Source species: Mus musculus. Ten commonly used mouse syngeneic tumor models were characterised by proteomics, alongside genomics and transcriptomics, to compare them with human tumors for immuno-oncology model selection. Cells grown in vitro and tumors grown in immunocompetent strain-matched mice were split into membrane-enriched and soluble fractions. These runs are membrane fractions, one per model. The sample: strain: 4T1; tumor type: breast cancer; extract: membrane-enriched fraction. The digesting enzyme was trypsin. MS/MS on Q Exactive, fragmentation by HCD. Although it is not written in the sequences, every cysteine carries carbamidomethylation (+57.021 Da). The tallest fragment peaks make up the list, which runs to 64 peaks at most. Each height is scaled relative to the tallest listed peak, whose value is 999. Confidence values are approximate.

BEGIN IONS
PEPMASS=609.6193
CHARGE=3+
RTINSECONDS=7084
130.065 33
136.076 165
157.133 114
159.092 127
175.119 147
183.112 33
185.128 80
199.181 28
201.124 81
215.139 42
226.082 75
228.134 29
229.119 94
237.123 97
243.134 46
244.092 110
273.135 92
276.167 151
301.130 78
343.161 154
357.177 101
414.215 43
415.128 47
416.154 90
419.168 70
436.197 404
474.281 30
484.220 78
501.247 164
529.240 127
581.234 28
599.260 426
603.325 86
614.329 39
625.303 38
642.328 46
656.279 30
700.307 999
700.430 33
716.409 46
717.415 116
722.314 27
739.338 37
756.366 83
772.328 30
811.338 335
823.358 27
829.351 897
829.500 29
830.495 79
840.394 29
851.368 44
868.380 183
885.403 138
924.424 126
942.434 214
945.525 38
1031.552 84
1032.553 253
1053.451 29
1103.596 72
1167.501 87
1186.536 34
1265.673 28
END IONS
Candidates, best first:
1) LDNWLNELETYCTR (near certain, 99%)
Modifications: only the fixed ones | Formula: C79H119N21O27S | Calculated mass: 1825.8305 Da | Explained intensity: 78% | Bond coverage: 12 of 13 | From protein: Ras-related protein Rab-18 (Rab18, P35293) | Stretches of unproven order: L1-D2
Peak assignments:
imm. Y: 136.076
imm. W: 159.092
y1: 175.119
a2: 201.124
EL-CO internal: 215.139
NE-H2O internal: 226.082
LN internal: 228.134
b2: 229.119
EL internal: 243.134
NE internal: 244.092
NW-CO internal: 273.135
y2: 276.167
NW internal: 301.130
b3: 343.161
LNE internal: 357.177
NWL internal: 414.215
DNW internal: 416.154
y3-NH3: 419.168
y3: 436.197
a4: 501.247
b4: 529.240
y4: 599.260
a5: 614.329
b5-NH3: 625.303
b5: 642.328
y5: 700.307
b6-NH3: 739.338
b6: 756.366
y6-H2O: 811.338
y6: 829.351
b7-NH3: 868.380
b7: 885.403
y7-H2O: 924.424
y7: 942.434
y9-H2O: 1167.501
Probable second peptide in the scan: LASDLLEWIR [z=2] - b2 185.128, y3 474.281, y4 603.325, y5 716.409, y8 1031.552